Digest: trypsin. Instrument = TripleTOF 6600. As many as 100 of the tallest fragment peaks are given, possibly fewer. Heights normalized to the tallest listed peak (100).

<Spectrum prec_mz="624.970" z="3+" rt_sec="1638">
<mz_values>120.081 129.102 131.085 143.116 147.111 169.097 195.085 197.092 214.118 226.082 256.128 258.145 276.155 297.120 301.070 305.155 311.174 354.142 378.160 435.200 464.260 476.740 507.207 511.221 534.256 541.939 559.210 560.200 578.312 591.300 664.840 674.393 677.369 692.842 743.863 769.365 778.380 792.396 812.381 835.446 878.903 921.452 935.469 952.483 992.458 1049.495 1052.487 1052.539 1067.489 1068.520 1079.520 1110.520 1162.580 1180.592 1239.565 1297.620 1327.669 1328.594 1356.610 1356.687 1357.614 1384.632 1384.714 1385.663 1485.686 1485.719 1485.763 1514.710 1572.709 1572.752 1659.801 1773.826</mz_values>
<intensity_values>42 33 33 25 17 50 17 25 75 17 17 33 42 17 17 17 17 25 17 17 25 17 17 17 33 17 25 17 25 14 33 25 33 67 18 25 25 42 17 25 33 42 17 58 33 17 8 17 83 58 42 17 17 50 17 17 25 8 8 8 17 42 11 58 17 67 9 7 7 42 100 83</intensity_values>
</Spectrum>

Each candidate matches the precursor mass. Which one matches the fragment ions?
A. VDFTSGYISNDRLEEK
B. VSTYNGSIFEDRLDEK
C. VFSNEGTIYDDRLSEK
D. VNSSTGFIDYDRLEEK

Chosen: D (VNSSTGFIDYDRLEEK).

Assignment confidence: confident
Peak labels: 147.11 is y1+; 276.16 is y2+; 674.39 is y5+; 952.48 is y7+; 476.74 is y7++; 1067.49 is y8+; 534.26 is y8++; 1180.59 is y9+; 1327.67 is y10+; 692.84 is y11++; 1485.72 is y12+; 1572.75 is y13+; 1659.80 is y14+; 1773.83 is y15+; 214.12 is b2+; 129.10 is y1-H2O+; 258.15 is y2-H2O+; 1049.50 is y8-H2O+; 1162.58 is y9-H2O+; 778.38 is y13-NH3++; 878.90 is y15-NH3++; 197.09 is b2-NH3+; 435.20 is int YDR; 507.21 is int IDYD; 120.08 is immonium F